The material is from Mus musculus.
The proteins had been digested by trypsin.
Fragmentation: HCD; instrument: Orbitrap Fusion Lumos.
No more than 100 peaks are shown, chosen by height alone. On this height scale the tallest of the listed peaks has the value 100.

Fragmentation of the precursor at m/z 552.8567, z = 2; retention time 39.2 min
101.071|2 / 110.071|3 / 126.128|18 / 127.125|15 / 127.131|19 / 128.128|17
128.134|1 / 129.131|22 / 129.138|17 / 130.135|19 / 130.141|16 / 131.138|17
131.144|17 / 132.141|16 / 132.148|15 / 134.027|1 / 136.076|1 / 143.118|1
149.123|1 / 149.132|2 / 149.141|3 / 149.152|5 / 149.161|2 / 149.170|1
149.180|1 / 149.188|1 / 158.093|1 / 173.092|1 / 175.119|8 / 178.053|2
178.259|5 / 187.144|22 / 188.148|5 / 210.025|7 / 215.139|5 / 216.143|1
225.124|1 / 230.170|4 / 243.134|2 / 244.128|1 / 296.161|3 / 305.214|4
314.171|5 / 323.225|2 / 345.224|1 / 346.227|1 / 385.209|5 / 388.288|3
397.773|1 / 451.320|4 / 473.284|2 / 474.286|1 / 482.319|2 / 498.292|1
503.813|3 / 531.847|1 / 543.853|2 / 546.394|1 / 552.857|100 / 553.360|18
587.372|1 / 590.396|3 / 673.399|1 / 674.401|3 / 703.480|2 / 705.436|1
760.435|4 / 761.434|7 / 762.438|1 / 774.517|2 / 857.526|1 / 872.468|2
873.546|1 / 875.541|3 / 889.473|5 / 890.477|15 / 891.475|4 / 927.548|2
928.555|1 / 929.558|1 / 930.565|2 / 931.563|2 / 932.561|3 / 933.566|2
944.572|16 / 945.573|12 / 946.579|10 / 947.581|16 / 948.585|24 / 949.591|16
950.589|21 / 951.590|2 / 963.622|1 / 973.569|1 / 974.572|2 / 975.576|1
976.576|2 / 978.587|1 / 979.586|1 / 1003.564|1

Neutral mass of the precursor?
1103.699 Da, found by subtracting 1.00728 from the m/z and multiplying the difference by 2.

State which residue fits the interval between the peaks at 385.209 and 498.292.
The gap comes to 113.083. The residue that fits is leucine or isoleucine (L/I), residue mass 113.084.

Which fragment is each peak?
mz,ion
175.12,y1
963.62,y6
482.32,y6^2
243.13,b2
314.17,b3
385.21,b4
498.29,b5
158.09,y1-NH3
590.40,y2-NH3
703.48,y3-NH3
774.52,y4-NH3
225.12,b2-H2O
296.16,b3-H2O
215.14,a2
543.85,p-H2O^2
552.86,p^2
305.21,tag ion
126.13,reporter ion
127.13,reporter ion
127.13,reporter ion
128.13,reporter ion
128.13,reporter ion
129.13,reporter ion
129.14,reporter ion
130.14,reporter ion
130.14,reporter ion
131.14,reporter ion
131.14,reporter ion
132.14,reporter ion
132.15,reporter ion
216.14,a2 13C
553.36,p^2 13C

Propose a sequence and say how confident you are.
[+42.0106]-VTAALK[+304.2071]R
Certainty: 0.99